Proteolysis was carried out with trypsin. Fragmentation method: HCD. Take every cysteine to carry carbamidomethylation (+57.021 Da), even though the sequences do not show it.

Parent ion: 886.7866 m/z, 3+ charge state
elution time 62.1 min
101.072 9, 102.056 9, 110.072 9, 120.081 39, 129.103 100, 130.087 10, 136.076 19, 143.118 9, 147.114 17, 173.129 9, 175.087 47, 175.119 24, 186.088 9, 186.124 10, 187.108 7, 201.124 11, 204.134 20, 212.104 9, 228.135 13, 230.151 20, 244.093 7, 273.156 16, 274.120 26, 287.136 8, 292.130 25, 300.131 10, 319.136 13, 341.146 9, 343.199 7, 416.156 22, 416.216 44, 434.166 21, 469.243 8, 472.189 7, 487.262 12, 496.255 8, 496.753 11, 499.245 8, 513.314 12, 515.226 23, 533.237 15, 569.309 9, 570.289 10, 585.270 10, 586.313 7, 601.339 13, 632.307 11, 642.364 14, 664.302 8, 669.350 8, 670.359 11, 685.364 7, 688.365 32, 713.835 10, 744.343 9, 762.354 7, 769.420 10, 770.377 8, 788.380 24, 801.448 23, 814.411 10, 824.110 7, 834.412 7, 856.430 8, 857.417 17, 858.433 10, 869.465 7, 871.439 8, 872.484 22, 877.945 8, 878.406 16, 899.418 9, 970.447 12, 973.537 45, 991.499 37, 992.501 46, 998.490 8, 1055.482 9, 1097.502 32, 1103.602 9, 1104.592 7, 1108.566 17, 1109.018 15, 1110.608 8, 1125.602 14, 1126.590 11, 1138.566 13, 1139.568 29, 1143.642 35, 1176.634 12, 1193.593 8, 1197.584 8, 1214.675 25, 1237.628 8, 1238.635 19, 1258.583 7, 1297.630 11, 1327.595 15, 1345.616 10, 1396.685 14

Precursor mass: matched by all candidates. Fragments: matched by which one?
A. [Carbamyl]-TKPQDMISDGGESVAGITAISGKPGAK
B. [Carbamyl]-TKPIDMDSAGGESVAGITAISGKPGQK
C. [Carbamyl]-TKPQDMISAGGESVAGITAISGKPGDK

Answer: C ([Carbamyl]-TKPQDMISAGGESVAGITAISGKPGDK).

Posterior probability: 98%
Ion assignments: 147.114 y(1), 416.216 y(4), 601.339 y(6), 688.365 y(7), 801.448 y(8), 872.484 y(9), 973.537 y(10), 487.262 y(10)^2, 1143.642 y(12), 1214.675 y(13), 1193.593 y(25)^2, 273.156 b(2), 744.343 b(6), 857.417 b(7), 1258.583 b(12), 1345.616 b(13), 129.103 y(1)-H2O, 130.087 y(1)-NH3, 670.359 y(7)-H2O, 499.245 b(9)-H2O^2, 1055.482 b(10)-NH3, 1327.595 b(13)-H2O, 664.302 b(13)-H2O^2, 713.835 b(14)-H2O^2, 834.412 b(17)-H2O^2, 186.088 int AGG, 228.135 int VAG, 244.093 int GGE, 341.146 int PQD, 343.199 int AGIT, 469.243 int KPQD, 472.189 int PQDM, 585.270 int PQDMI, 101.072 imm(Q), 102.056 imm(E)